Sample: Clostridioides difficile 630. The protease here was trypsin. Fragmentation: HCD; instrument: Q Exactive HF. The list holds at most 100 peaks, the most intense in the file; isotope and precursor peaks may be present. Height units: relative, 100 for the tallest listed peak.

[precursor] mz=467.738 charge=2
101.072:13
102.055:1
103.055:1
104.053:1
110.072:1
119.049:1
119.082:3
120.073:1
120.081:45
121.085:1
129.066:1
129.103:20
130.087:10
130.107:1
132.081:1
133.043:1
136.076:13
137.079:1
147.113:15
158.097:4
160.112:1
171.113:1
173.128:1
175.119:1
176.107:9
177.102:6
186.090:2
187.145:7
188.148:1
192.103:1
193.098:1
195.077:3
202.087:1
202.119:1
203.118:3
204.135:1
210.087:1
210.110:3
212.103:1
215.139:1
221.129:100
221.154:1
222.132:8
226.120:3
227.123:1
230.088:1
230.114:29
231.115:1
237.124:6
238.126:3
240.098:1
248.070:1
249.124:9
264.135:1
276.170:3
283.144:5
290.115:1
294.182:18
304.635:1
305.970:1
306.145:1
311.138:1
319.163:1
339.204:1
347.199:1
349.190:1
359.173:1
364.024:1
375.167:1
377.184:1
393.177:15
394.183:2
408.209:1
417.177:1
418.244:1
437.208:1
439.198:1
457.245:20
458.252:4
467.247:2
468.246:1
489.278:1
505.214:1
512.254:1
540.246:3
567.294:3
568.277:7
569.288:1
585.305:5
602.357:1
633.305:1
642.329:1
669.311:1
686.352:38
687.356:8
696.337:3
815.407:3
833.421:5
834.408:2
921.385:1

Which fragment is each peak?
ion	m/z
y1	147.113
y2	294.182
y3	457.245
y4	585.305
y5	686.352
y6	833.421
b2	249.124
y1-18	129.103
y1-17	130.087
y2-18	276.170
y4-18	567.294
y4-17	568.277
y6-18	815.407
y6-18^2	408.209
a2	221.129
int TQ-28	202.119
int TQ-18	212.103
int TQ	230.114
int YF-28	283.144
int YF	311.138
int FTQ-18	359.173
int TQY-18	375.167
int FTQ	377.184
int TQY	393.177
int QYF	439.198
int FTQY	540.246
immonium Q	101.072
immonium F	120.081
immonium Y	136.076
immonium F M+1	121.085
y1-18 M+1	130.107
immonium Y M+1	137.079
a2 M+1	222.132
int TQ M+1	231.115
int TQY M+1	394.183
y3 M+1	458.252
y5 M+1	687.356

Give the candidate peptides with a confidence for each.
TFTQYFK [0.99]

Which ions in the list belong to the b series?
b2.

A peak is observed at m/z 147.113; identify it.
The ion at m/z 147.113 is y1, corresponding to the last residue (K), charge 1+.

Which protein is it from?
Transporter gate domain protein (CD630_05190, Q188W4), residues 123 to 129 (not unique: other genes encoding it, 1).

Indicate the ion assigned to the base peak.
m/z 221.129 is a2: the first 2 residues (TF), charge 1+, minus CO.